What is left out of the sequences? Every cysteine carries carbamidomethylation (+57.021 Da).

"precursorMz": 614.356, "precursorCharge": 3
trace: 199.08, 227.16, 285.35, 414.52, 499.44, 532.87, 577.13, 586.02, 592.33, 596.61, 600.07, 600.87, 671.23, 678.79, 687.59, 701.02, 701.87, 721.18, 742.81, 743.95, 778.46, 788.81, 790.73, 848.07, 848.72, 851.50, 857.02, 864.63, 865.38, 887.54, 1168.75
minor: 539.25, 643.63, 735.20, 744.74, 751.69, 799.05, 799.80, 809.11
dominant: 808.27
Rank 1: LILTDDLIRDALRADK
Confidence: near certain, 99%
Not ruled out: -
Modified residues: none
Explained intensity: 67%
Backbone bonds with an ion: 8 of 15
Residues the ladder does not order: L7-D10, A11-D15
Fragment matches:
199.08 a(2)
227.16 b(2)
539.25 y(14)³⁺
643.63 y(11)²⁺
671.23 b(6)
701.02 y(12)²⁺
751.69 y(13)²⁺
799.05 y(14)-H2O²⁺
808.27 y(14)²⁺
848.07 b(15)²⁺
864.63 y(15)²⁺
1168.75 b(10)

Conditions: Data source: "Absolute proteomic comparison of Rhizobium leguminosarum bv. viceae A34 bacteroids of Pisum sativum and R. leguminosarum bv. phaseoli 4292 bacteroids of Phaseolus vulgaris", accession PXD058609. Bacteroids purified from nodules, proteins acetone-precipitated, reduced, alkylated, digested with trypsin/Lys-C, spiked with Hi3 Phos B standard; nanoACQUITY UPLC 100 min gradient, LTQ-Orbitrap. Sample details: material: root nodule bacteroids. Enzymatic digestion was performed using trypsin. MS2 spectra: CID, acquired on LTQ Orbitrap. Fragment masses are of low resolution, good to about 0.5 m/z.